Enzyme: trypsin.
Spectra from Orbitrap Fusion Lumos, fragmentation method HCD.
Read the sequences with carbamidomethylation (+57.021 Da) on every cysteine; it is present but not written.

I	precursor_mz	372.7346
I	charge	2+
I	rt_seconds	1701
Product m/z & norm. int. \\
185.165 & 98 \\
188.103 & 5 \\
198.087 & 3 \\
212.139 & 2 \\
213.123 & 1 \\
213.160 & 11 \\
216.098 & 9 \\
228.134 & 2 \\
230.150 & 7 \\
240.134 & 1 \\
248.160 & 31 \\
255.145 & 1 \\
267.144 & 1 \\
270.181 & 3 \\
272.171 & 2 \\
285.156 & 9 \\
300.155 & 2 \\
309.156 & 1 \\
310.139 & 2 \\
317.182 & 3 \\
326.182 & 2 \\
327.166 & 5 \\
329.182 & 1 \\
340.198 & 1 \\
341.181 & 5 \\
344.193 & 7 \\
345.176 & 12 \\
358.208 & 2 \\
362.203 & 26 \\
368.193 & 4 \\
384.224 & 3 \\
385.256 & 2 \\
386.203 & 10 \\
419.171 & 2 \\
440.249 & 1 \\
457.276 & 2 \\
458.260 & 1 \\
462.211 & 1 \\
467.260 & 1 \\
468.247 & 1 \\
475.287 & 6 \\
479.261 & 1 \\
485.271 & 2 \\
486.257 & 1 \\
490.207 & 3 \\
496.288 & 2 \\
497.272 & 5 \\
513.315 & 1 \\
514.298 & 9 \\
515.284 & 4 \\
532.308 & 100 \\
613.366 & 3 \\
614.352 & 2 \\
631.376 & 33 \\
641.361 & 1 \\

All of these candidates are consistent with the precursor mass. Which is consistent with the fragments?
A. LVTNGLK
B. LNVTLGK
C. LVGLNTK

C, LVGLNTK. Matching b and y ions: 4 for A, 2 for B and 7 for C.

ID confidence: confident
Interpreted peaks:
248.160,y2
362.203,y3
475.287,y4
532.308,y5
631.376,y6
213.160,b2
270.181,b3
230.150,y2-H2O
344.193,y3-H2O
345.176,y3-NH3
457.276,y4-H2O
458.260,y4-NH3
514.298,y5-H2O
515.284,y5-NH3
613.366,y6-H2O
614.352,y6-NH3
185.165,a2
188.103,int NT-CO
198.087,int NT-H2O
216.098,int NT
228.134,int LN
285.156,int GLN
329.182,int LNT
384.224,int VGLN
386.203,int GLNT